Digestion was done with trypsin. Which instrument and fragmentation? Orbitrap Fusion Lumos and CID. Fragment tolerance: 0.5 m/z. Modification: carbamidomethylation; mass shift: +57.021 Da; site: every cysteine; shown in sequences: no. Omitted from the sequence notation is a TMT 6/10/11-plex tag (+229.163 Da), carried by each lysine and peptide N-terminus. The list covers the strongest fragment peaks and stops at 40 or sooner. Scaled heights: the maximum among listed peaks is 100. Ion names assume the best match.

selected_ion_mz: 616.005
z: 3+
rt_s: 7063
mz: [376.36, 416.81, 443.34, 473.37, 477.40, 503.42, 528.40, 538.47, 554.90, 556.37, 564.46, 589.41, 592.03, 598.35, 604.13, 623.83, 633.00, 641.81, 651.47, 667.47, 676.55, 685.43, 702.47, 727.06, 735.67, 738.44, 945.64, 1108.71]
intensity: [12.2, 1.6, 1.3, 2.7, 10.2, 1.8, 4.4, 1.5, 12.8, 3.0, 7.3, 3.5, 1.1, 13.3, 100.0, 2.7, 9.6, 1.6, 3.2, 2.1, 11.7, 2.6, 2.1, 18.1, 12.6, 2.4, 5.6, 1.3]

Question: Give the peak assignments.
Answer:
604.13 y9-18^2+
727.06 b11-18^2+
598.35 b8^2+
554.90 b7^2+
735.67 b11^2+ or b4
376.36 y1
676.55 b10-18^2+
477.40 y2
633.00 b9-18^2+
564.46 y3
945.64 b6
589.41 b8-18^2+
651.47 y4
556.37 y8^2+
473.37 b6^2+
738.44 y5
1108.71 b7

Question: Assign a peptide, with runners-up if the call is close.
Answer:
#1 NDYLPLYSSSTK, 99%

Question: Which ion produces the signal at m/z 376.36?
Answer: It is y1 at m/z 376.36: the last residue (K), charge 1+.

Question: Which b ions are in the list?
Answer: b6, b7 and b8.